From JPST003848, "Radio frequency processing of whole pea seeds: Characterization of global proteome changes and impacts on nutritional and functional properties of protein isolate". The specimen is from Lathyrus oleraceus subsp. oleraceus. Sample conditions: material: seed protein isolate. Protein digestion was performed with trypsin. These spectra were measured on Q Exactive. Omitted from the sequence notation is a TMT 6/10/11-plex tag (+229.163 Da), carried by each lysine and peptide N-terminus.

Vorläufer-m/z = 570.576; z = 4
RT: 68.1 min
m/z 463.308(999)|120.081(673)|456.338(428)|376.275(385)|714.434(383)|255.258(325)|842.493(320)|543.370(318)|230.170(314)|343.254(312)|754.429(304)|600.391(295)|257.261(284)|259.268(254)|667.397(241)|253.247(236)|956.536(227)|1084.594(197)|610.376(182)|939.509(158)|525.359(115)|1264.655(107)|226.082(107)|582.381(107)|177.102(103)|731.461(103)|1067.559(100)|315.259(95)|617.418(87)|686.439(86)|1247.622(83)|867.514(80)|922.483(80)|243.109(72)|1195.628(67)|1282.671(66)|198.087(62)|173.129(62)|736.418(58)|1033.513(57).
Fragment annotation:
mz,ion
376.275,y1
463.308,y2
610.376,y3
667.397,y4
754.429,y5
867.514,y6
343.254,b1
456.338,b2
543.370,b3
600.391,b4
714.434,b5
842.493,b6
956.536,b7
1084.594,b8
736.418,y5-H2O
525.359,b3-H2O
582.381,b4-H2O
939.509,b7-NH3
1067.559,b8-NH3
1195.628,b9-NH3
315.259,a1
686.439,a5
243.109,NQ internal
120.081,imm. F
230.170,intact tag
Proposed peptide: LLSGNQNQQSILSGFSK (0.99)
Modified residues: only the fixed ones
Monoisotopic mass: 2278.2687 Da
Explained intensity: 76%
Backbone bonds with an ion: 14 of 16
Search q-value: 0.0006
Neutral mass: 2278.275 Da
Residues the ladder does not order: Q9-I11